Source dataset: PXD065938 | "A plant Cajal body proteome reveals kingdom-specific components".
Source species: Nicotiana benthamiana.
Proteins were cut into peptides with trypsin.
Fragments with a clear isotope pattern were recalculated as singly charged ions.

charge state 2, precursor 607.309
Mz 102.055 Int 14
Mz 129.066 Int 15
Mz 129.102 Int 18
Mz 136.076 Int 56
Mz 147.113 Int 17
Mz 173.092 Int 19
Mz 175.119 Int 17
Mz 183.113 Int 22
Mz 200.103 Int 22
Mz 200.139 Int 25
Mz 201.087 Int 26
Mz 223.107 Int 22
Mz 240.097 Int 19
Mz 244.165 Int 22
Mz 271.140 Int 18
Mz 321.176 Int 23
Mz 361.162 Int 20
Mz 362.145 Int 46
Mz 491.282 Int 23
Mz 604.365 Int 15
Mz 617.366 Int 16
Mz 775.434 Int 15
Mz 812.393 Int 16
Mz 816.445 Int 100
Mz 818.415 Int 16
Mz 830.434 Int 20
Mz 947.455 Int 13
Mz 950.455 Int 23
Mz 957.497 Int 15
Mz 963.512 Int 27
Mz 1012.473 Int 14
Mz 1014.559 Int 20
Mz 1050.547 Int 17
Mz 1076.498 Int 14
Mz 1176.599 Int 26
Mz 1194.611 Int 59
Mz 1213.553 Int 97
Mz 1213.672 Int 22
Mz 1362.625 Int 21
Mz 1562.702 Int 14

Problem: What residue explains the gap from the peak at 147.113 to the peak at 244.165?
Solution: Delta = 97.052; match: proline (P) (residue mass 97.053).

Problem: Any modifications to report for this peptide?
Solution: No, nothing to report.

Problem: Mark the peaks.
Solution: 129.102 y1-H2O, 136.076 imm Y, 147.113 y1, 223.107 a2, 244.165 y2, 617.366 y5, 775.434 y7, 963.512 y9, 1050.547 y10

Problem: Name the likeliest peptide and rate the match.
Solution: YSSTSAPLYPK
Confidence: 99%

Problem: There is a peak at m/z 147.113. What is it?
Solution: The signal at m/z 147.113 is annotated y1: the last residue (K), charge 1+.

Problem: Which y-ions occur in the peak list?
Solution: y1, y2, y5, y7, y9 and y10.

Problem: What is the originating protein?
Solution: Replication protein A subunit (LOC104237260, A0A1U7XFL7, Nicotiana sylvestris), residues 195 to 205 (not unique: other genes encoding it, 2).